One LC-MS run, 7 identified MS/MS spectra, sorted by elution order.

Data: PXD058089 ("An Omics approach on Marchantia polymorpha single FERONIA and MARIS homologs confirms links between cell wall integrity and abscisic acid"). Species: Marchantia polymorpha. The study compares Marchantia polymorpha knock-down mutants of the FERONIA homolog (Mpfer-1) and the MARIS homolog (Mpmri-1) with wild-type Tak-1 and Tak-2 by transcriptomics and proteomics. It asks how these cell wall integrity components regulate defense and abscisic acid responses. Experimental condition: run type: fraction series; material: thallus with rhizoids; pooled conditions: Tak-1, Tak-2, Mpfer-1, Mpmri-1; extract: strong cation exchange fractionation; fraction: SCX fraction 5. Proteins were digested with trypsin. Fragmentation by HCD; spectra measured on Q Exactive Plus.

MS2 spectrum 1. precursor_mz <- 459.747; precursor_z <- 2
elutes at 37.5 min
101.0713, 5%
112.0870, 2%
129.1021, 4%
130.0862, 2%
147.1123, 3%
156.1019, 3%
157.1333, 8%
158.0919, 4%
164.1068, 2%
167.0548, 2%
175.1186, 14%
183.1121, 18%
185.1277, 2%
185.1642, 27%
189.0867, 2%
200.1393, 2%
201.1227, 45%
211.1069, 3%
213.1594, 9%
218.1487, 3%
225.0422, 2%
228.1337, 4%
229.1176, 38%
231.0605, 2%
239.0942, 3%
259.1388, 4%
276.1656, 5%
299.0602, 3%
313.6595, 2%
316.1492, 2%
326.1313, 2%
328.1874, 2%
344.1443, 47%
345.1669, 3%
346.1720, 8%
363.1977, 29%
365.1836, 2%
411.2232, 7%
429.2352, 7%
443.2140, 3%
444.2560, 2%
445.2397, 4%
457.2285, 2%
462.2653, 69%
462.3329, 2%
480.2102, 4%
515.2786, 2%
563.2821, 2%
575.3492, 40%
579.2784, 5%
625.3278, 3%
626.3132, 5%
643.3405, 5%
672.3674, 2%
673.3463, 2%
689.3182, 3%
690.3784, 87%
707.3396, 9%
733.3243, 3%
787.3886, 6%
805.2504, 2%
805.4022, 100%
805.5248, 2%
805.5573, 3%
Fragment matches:
805.4022 y7
690.3784 y6
462.2653 y4
344.1443 b3
201.1227 a2
575.3492 y5
229.1176 b2
363.1977 y3
175.1186 y1
346.1720 y3-NH3
429.2352 a4
787.3886 y7-H2O
276.1656 y2
259.1388 y2-NH3
445.2397 y4-NH3
158.0919 y1-NH3
211.1069 b2-H2O
443.2140 DDIV internal
326.1313 b3-H2O
673.3463 y6-NH3
457.2285 b4
316.1492 a3
189.0867 ST internal
231.0605 DD internal
444.2560 y4-H2O
112.0870 Imm-R-NH3
328.1874 DIV internal
672.3674 y6-H2O
Candidates:
- IDDIVSTR [99%]
Modifications: none
Bond coverage: 7 of 7
Observed mass: 917.479 Da
Stretches of unproven order: none
Looks chimeric with: IVQVDM[+15.9949]AK (2+, m/z 460.25): y1 147.1123, b2 213.1594, y2 218.1487, y3 365.1836, y4 480.2102, y5 579.2784, y6 707.3396

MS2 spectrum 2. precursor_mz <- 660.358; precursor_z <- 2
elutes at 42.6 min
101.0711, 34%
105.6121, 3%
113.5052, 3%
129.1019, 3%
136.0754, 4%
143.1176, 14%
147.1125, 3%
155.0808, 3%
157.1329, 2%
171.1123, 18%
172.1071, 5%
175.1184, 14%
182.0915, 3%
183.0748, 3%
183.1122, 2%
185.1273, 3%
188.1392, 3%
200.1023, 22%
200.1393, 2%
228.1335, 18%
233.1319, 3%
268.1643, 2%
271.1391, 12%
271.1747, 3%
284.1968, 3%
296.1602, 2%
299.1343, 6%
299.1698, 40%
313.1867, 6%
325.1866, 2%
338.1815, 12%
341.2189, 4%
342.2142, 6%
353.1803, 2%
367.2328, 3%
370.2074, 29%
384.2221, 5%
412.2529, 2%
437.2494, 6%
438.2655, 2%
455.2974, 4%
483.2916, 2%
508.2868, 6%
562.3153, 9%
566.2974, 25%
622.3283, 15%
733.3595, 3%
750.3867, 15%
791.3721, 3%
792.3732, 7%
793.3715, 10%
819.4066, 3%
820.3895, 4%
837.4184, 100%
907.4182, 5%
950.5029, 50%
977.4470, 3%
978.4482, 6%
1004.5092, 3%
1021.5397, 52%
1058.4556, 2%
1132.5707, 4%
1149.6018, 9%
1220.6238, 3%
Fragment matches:
837.4184 y7
1021.5397 y9
950.5029 y8
299.1698 b3
101.0711 Imm-Q
370.2074 b4
566.2974 y10-H2O++
200.1023 AQ internal
171.1123 b2
622.3283 y5
750.3867 y6
143.1176 a2
175.1184 y1
271.1391 AQA internal
338.1815 y2
1149.6018 y10
508.2868 y4
437.2494 y3
313.1867 QAI internal
342.2142 a4
172.1071 AQ-CO internal
384.2221 AQAI internal
820.3895 y7-NH3
1132.5707 y10-NH3
455.2974 a5
136.0754 Imm-Y
185.1273 AI internal
733.3595 y6-NH3
1004.5092 y9-NH3
1220.6238 y11
271.1747 a3
819.4066 y7-H2O
483.2916 b5
157.1329 AI-CO internal
353.1803 b4-NH3
Candidates:
- VAQAISQNAVYR [99%]
Modifications: none
Bond coverage: 11 of 11
From protein: Uncharacterized protein (AXG93_313s1050, A0A176VD22)
Observed mass: 1318.701 Da
Stretches of unproven order: none

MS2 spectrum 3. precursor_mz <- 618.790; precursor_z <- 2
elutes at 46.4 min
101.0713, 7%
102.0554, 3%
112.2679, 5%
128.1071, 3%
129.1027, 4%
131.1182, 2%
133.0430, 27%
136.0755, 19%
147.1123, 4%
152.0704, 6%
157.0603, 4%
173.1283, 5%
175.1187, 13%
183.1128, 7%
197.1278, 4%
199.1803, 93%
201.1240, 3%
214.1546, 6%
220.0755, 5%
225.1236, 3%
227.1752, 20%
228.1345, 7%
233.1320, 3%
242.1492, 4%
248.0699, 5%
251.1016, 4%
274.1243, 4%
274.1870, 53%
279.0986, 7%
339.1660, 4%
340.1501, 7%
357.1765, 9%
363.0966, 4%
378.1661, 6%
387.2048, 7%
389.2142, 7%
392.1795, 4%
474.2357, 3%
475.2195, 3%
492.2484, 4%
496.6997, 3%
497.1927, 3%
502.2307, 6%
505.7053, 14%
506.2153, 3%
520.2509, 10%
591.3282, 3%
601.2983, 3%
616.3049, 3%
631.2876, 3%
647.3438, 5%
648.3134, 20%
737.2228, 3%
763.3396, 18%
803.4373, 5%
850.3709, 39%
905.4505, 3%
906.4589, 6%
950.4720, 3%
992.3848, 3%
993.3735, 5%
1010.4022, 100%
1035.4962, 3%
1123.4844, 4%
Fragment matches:
1010.4022 y8
199.1803 a2
274.1870 y2
850.3709 y7
133.0430 Imm-C(cam)
648.3134 y5
227.1752 b2
763.3396 y6
505.7053 y8++
175.1187 y1
520.2509 y4
387.2048 b3
101.0713 Imm-Q
389.2142 y3
248.0699 C[+57.0215]S internal
993.3735 y8-NH3
220.0755 C[+57.0215]S-CO internal
274.1243 IC[+57.0215] internal
363.0966 C[+57.0215]SD internal
1123.4844 y9
631.2876 y5-NH3
496.6997 y8-H2O++
474.2357 b4
497.1927 y8-NH3++
992.3848 y8-H2O
Candidates:
- LIC[+57.0215]SDQMDVR [99%]
Modifications: carbamidomethylation on C3
Bond coverage: 9 of 9
Observed mass: 1235.565 Da
Stretches of unproven order: none

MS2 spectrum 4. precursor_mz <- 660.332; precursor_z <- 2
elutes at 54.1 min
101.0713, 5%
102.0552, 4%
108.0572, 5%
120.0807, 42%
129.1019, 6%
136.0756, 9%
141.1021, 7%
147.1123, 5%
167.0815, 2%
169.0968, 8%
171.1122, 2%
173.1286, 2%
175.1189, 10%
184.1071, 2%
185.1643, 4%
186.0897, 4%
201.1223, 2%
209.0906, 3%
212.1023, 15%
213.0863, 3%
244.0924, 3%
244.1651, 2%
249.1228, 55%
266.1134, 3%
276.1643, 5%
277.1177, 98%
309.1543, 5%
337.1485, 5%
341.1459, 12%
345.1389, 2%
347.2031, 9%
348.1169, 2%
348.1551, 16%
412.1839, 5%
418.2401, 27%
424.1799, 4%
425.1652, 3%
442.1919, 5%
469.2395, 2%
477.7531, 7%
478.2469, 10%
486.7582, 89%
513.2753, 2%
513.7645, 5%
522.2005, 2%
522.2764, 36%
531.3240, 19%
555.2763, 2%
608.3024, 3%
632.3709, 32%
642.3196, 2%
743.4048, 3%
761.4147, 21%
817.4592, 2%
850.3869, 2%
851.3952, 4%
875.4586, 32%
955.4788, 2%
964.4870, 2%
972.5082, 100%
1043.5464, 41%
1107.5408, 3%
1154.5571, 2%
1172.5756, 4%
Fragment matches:
972.5082 y9
277.1177 b2
486.7582 y9++
249.1228 a2
120.0807 Imm-F
1043.5464 y10
522.2764 y10++
875.4586 y8
632.3709 y6
418.2401 y4
761.4147 y7
531.3240 y5
348.1551 b3
212.1023 PN internal
341.1459 PNE internal
478.2469 y9-NH3++
175.1189 y1
347.2031 y3
169.0968 AP internal
477.7531 y9-H2O++
141.1021 AP-CO internal
513.7645 y10-NH3++
442.1919 PNET internal
276.1643 y2
412.1839 EAPN internal
102.0552 Imm-E
244.0924 NE internal
743.4048 y7-H2O
513.2753 y10-H2O++
955.4788 y9-NH3
184.1071 PN-CO internal
345.1389 NET internal
555.2763 PNETI internal
Candidates:
- FEAPNETIAATR [99%]
Modifications: none
Bond coverage: 10 of 11
From protein: Nuclear pore protein (AXG93_4360s1360, A0A176W2U5)
Observed mass: 1318.649 Da
Stretches of unproven order: F1-E2

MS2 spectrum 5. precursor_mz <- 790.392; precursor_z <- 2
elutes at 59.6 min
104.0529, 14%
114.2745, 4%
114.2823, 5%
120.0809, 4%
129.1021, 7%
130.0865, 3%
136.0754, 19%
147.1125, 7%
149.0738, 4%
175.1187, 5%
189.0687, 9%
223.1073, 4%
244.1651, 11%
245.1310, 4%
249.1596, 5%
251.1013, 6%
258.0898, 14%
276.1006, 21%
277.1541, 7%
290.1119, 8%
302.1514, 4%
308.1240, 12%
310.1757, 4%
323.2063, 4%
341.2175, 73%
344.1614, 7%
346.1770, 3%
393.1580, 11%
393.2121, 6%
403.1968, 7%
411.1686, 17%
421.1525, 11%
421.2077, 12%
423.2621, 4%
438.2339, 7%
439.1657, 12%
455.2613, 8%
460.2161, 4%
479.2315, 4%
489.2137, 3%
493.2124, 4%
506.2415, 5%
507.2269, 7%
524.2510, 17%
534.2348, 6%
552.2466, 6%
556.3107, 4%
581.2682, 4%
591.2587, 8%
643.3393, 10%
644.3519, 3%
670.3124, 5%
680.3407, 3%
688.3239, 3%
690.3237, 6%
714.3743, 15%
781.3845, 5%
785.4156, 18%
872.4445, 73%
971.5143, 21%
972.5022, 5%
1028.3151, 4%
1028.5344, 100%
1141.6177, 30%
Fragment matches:
1028.5344 y11
872.4445 y9
341.2175 y3
1141.6177 y12
276.1006 b3
971.5143 y10
136.0754 Imm-Y
785.4156 y8
411.1686 a4
524.2510 a5
714.3743 y7
104.0529 Imm-M
258.0898 b3-H2O
308.1240 GSY internal
421.2077 GSYL internal
439.1657 b4
244.1651 y2
421.1525 b4-H2O
643.3393 y6
189.0687 b2
455.2613 y4
591.2587 b6-H2O
290.1119 GSY-H2O internal
147.1125 y1
438.2339 y4-NH3
277.1541 YL internal
129.1021 y1-H2O
393.2121 y8++
251.1013 SY internal
690.3237 b7-H2O
534.2348 b5-H2O
552.2466 b5
781.3845 p-H2O++
249.1596 YL-CO internal
223.1073 SY-CO internal
556.3107 y5
323.2063 y3-H2O
130.0865 y1-NH3
Candidates:
- MGSYLGVSAASTNPPK [99%]
Modifications: none
Bond coverage: 14 of 15
Observed mass: 1578.769 Da
Stretches of unproven order: M1-G2

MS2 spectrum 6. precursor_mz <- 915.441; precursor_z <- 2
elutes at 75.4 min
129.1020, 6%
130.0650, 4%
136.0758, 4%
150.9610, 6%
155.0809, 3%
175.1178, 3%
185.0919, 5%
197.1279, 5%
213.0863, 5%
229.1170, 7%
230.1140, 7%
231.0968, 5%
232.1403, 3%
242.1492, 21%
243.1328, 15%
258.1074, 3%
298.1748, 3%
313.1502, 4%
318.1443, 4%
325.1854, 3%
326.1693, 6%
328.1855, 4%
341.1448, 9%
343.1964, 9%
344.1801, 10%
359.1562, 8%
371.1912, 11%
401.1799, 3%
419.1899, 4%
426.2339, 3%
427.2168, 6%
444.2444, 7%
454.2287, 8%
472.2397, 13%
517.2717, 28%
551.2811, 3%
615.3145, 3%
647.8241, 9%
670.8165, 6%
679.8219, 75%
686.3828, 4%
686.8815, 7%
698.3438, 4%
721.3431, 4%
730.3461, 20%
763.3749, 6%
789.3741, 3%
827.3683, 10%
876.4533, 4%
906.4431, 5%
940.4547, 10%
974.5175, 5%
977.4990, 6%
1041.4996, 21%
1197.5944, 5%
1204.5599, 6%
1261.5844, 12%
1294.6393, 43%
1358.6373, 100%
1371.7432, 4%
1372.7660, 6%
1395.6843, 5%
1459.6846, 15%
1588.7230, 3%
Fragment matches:
1358.6373 y12
679.8219 y12++
1294.6393 y12-CH4SO
517.2717 y5
1041.4996 y9
242.1492 b3
730.3461 y13++
243.1328 LE internal
1459.6846 y13
472.2397 b5
1261.5844 y11
371.1912 b4
827.3683 y7
344.1801 LET internal
940.4547 y8
343.1964 a4
647.8241 y12-CH4SO++
454.2287 b5-H2O
444.2444 a5
977.4990 y9-CH4SO
1204.5599 y10
670.8165 y12-H2O++
326.1693 LET-H2O internal
763.3749 y7-CH4SO
213.0863 ET-H2O internal
1395.6843 y13-CH4SO
1197.5944 y11-CH4SO
231.0968 ET internal
136.0758 Imm-Y
721.3431 y13-H2O++
318.1443 PGY internal
419.1899 TPGY internal
698.3438 y13-CH4SO++
876.4533 y8-CH4SO
155.0809 PG internal
232.1403 y2
789.3741 b8
1588.7230 y14
551.2811 b6-H2O
175.1178 y1
Candidates:
- GALETPGYTLM[+15.9949]YPTSGR [99%]
Modifications: oxidation on M11
Bond coverage: 11 of 16
From protein: Lipoxygenase (AXG93_2381s1250, A0A176VNA9)
Observed mass: 1828.867 Da
Stretches of unproven order: G1-L3, M11-Y12, P13-S15

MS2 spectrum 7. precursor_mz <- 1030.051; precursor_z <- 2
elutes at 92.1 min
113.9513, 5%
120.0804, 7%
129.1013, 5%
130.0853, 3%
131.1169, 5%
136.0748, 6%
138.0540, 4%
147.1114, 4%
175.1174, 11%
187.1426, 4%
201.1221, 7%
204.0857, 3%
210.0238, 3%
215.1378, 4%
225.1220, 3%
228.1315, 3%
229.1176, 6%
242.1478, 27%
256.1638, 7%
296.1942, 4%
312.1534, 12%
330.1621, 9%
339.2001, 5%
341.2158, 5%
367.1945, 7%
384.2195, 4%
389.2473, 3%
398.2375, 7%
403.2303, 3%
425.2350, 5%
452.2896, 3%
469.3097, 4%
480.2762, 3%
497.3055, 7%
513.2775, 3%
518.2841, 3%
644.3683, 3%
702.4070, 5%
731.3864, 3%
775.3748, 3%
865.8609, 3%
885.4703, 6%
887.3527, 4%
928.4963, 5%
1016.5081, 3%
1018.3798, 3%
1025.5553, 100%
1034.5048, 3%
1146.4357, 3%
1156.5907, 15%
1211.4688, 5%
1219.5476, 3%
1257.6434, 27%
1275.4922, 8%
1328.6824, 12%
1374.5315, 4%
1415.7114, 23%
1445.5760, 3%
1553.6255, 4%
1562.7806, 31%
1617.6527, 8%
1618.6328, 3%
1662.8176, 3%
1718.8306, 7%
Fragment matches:
1025.5553 y9
1562.7806 y14
242.1478 b2
1257.6434 y11
1415.7114 y13
1156.5907 y10
1328.6824 y12
175.1174 y1
120.0804 Imm-F
497.3055 b5
256.1638 VGV internal
398.2375 b4
885.4703 b9-H2O
928.4963 y8
341.2158 b3
702.4070 y6
384.2195 QVGV internal
469.3097 a5
187.1426 IT-CO internal
215.1378 IT internal
403.2303 VGVF internal
389.2473 y3
1016.5081 b10-H2O
518.2841 y4
228.1315 QV internal
225.1220 b2-NH3
513.2775 y9++
644.3683 b6
480.2762 b5-NH3
Candidates:
- LQVGVFSATMPPEALEITR [99%]
Modifications: none
Bond coverage: 14 of 18
From protein: RNA helicase (AXG93_3661s1020, A0A176VKJ8)
Observed mass: 2058.087 Da
Stretches of unproven order: L1-Q2, P12-E13, A14-L15, I17-T18